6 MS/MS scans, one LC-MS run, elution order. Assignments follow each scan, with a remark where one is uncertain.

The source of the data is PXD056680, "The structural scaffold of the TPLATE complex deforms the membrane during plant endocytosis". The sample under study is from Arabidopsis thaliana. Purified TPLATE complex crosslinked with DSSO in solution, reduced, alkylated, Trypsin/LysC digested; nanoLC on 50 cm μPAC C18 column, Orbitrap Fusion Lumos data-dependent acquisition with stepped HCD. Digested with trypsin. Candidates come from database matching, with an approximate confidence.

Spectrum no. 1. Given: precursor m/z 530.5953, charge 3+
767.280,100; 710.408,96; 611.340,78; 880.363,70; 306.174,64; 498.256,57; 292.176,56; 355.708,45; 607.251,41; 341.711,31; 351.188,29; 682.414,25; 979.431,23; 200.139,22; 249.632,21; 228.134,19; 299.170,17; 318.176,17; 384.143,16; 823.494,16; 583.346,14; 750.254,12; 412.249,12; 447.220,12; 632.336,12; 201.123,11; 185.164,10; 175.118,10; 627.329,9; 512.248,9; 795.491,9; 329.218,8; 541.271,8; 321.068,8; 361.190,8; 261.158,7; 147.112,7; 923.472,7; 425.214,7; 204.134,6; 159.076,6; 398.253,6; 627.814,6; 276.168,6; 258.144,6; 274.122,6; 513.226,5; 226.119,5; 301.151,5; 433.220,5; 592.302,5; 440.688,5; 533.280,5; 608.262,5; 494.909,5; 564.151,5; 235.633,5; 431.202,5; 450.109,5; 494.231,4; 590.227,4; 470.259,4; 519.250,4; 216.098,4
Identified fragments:
ion	m/z
y1	204.13
y2	318.18
y3	447.22
y4	607.25
y5	767.28
y5++	384.14
y6	880.36
y6++	440.69
y7	979.43
b3	351.19
b4	498.26
b4++	249.63
b5	611.34
b5++	306.17
b6	710.41
b6++	355.71
b7	823.49
b7++	412.25
y2-NH3	301.15
y4-NH3	590.23
y5-NH3	750.25
a4	470.26
a5	583.35
a6	682.41
internal FL	261.16
internal IC[+57.0215]	274.12
internal C[+57.0215]C[+57.0215]	321.07
internal C[+57.0215]C[+57.0215]E	450.11
internal C[+57.0215]C[+57.0215]EN	564.15
Proposed peptide: GRHFLVIC[+57.0215]C[+57.0215]ENK[+57.0215]
Reliability: uncertain
Next best: GRHFLVIC[+57.0215]C[+57.0215]E[+57.0215]NK [outside chance]
The site of the modification is ambiguous.

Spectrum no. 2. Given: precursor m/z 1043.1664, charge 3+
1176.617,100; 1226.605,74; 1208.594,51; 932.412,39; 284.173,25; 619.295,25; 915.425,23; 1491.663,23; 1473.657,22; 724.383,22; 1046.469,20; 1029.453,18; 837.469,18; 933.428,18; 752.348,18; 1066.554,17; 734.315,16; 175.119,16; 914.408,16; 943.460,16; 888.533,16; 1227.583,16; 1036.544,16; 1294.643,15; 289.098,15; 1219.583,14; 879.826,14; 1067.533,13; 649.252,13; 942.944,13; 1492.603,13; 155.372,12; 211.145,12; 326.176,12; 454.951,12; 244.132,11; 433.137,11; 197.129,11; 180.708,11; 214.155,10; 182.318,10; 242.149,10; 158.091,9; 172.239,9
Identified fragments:
ion	m/z
y2	284.17
y5	619.30
y6	734.32
y8	932.41
y9	1046.47
y13	1491.66
b2	211.15
b7	724.38
b8	837.47
b10	1066.55
b12	1294.64
y8-H2O	914.41
internal VSG	244.13
internal PTN[+0.9840]GYD	649.25
Proposed peptide: LPVEDGLLDNVEVSGVTNTENPTN[+0.9840]GYDHK
Reliability: probable
Monoisotopic mass: 3126.4629 Da
Error: +4.6 ppm

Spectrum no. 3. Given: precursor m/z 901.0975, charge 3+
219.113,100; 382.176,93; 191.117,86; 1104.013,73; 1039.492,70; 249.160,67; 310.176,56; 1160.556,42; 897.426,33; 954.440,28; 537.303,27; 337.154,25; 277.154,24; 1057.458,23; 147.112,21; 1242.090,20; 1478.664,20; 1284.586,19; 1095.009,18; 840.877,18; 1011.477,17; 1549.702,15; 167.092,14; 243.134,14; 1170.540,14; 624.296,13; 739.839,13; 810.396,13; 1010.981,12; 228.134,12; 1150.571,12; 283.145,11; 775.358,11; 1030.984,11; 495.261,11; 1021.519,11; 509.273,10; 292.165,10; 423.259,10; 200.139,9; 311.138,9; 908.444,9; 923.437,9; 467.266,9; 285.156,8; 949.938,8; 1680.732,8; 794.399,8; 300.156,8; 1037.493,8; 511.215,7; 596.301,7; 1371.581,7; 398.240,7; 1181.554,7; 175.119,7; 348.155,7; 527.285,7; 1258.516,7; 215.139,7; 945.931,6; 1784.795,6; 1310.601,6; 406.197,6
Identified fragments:
ion	m/z
y1	147.11
y2	310.18
y3	423.26
y4	537.30
y7	810.40
y8	897.43
y9	1057.46
y10	1170.54
y11	1284.59
y12	1478.66
y12++	739.84
y13	1549.70
y13++	775.36
y14	1680.73
y14++	840.88
y16++	954.44
y17++	1010.98
y18++	1039.49
y19++	1104.01
y20++	1160.56
y21++	1242.09
b2	219.11
b3	382.18
b4	495.26
b5	624.30
b7	794.40
b8	908.44
y2-H2O	292.17
y16-NH3++	945.93
y18-NH3++	1030.98
y19-H2O++	1095.01
a2	191.12
a4	467.27
internal LN-CO	200.14
internal IE-CO	215.14
internal LN	228.13
internal IE	243.13
internal YI-CO	249.16
internal YI	277.15
internal FY-CO	283.15
internal GLN	285.16
internal IEG	300.16
internal FY	311.14
internal GLNL	398.24
internal YIE	406.20
y17++ isotope	1011.48
Proposed peptide: AFYIEGLNLMAH[+57.0215]NLC[+57.0215]SGTDNIYK
Reliability: probable
Monoisotopic mass: 2700.2676 Da
Error: +1.1 ppm

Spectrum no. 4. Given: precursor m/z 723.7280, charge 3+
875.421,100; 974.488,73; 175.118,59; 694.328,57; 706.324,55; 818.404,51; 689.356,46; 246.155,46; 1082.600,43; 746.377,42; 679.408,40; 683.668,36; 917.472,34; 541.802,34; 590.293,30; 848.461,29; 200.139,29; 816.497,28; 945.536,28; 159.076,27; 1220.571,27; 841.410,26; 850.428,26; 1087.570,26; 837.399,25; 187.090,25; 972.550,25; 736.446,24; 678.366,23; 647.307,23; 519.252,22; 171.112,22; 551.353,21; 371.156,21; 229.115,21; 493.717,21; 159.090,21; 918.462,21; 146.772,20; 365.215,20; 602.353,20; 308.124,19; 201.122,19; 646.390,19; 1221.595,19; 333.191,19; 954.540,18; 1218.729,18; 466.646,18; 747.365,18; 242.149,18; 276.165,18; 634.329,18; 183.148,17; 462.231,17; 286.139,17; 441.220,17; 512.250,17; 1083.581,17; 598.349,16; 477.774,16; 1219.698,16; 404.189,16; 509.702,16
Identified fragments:
ion	m/z
y1	175.12
y2	246.16
y3	333.19
y4	519.25
y5	647.31
y6	746.38
y7	875.42
y8	974.49
y9	1087.57
b5	551.35
b6	679.41
b8	954.54
b9	1082.60
internal QQF	404.19
Proposed peptide: VPLLQQFQQLVEVQE[+57.0215]SAR
Reliability: uncertain
Next best: VPLLQQFQQLVE[+57.0215]VQESAR [outside chance]
The site of the modification is ambiguous.

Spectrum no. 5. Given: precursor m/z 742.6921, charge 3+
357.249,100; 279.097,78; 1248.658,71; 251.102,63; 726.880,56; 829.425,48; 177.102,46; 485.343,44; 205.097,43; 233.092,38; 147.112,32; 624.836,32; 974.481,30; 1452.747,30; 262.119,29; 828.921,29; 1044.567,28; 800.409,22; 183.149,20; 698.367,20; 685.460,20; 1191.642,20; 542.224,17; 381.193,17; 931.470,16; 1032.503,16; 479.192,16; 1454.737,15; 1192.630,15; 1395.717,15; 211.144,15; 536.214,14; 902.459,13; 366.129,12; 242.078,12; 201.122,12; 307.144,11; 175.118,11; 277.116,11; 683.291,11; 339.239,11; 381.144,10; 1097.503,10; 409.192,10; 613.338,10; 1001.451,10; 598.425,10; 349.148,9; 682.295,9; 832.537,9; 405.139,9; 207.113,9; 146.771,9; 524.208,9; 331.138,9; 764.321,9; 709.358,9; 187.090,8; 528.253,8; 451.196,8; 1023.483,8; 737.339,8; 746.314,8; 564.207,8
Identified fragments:
ion	m/z
y1	147.11
y3	357.25
y4	485.34
y5	598.43
y6	685.46
y7	832.54
y9	1044.57
y10	1191.64
y11	1248.66
y11++	624.84
y12	1395.72
y12++	698.37
y13	1452.75
y13++	726.88
y14++	800.41
y15++	828.92
y16++	902.46
y18++	974.48
b2	279.10
b3	366.13
y3-H2O	339.24
y19-NH3++	1023.48
b4-H2O	405.14
a2	251.10
internal GF-CO	177.10
internal PI-CO	183.15
internal SI	201.12
internal GF	205.10
internal PI	211.14
internal GFG	262.12
internal SGFG	349.15
y15++ isotope	829.43
Proposed peptide: YDSGFGFGFGFD[-18.0106]DFSIKPIK
Reliability: uncertain
Next best: YDSGFGFGFGFDD[-18.0106]FSIKPIK [uncertain]
The site of the modification is ambiguous.

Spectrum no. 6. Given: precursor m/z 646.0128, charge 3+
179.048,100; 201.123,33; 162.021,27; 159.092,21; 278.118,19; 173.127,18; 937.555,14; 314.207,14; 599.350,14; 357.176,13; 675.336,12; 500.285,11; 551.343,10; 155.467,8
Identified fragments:
ion	m/z
y1	179.05
y2	278.12
b2	201.12
b3	314.21
b4	500.29
b5	599.35
b9	937.56
a2	173.13
immonium W	159.09
Proposed peptide: SLLWVGPALLFSTTTAVC[+57.0215]
Reliability: probable
Monoisotopic mass: 1935.0176 Da
Error: -0.5 ppm